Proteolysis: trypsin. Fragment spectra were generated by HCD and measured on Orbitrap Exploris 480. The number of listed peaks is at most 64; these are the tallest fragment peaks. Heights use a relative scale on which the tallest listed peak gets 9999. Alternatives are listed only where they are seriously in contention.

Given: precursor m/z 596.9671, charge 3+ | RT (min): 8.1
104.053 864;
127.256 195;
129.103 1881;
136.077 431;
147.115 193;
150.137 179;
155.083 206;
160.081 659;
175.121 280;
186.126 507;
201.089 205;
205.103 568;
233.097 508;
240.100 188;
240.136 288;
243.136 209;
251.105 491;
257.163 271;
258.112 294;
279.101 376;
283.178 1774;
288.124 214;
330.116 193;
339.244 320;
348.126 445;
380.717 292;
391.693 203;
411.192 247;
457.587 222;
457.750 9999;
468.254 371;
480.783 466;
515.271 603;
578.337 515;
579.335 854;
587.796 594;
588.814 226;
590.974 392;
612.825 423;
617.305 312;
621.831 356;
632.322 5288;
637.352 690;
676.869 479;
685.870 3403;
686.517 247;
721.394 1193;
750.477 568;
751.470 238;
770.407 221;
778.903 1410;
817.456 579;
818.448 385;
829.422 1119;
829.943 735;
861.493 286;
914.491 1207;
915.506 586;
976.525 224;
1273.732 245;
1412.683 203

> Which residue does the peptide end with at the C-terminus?
Lysine, written K.

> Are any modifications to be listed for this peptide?
Modifications to report: none.

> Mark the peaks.
y1: 147.115
y7: 861.493
y8²⁺: 480.783
y10²⁺: 588.814
y11²⁺: 637.352
y12²⁺: 685.870
y13²⁺: 721.394
y14²⁺: 778.903
y15²⁺: 829.422
b2: 233.097
b3: 348.126
y1-H2O: 129.103
y12-H2O²⁺: 676.869
y14-NH3²⁺: 770.407
b3-H2O: 330.116
a2: 205.103
precursor-H2O³⁺: 590.974
int. TDA: 288.124
int. PPTD: 411.192
imm(M): 104.053

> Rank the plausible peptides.
MTDAPPTDVRKTEAEK
ID confidence: 99%